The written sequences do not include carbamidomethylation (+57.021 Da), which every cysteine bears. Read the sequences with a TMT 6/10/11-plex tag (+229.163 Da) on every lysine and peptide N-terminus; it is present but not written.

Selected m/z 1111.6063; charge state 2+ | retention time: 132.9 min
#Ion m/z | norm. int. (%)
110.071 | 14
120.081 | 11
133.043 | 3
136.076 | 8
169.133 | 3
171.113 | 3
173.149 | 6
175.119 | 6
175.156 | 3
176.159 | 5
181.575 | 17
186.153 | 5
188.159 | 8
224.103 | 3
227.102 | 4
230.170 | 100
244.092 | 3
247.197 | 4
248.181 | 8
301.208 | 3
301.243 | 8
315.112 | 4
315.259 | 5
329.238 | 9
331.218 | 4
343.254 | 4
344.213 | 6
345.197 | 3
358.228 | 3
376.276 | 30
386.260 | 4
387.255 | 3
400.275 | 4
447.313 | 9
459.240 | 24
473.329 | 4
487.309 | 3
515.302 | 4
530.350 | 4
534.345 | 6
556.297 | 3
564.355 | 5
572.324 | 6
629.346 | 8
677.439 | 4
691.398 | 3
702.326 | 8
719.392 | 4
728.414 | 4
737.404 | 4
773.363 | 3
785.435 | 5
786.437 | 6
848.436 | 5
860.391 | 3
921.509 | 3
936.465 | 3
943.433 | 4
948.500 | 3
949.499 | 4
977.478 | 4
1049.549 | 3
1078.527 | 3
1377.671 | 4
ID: NDLGVGYLLLGDNDSAK
Match probability: 0.99
Modifications: only the fixed ones
Molecular formula: C92[13C]8H162N22[15N]2O32
Mass error: -0.7 ppm
Intensity explained: 47%
Cleavages seen: 10 of 16
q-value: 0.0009
From protein: Aspartyl/asparaginyl beta-hydroxylase (Asph, Q8BSY0)
Protein's organism: Mus musculus
Peak identities:
  136.076 Y immonium
  230.170 whole tag
  344.213 b1
  376.276 y1
  447.313 y2
  459.240 b2
  534.345 y3
  572.324 b3
  629.346 b4
  719.392 y11^2
  728.414 b5
  785.435 b6
  948.500 b7

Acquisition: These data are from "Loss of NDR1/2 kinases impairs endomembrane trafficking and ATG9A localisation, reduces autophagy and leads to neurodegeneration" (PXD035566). Species sampled: Mus musculus. Experimental condition: strain: C57BL/6J background; material: hippocampus; time: postnatal day 20; extract: total proteome (phospho-enrichment flow-through), high-pH reversed-phase fraction; tmt mix: 5 control and 5 Ndr1/2 double knockout hippocampi; fraction: high-pH fraction 4. The protein sample was treated with trypsin for digestion. Which instrument and fragmentation? Orbitrap Eclipse and HCD.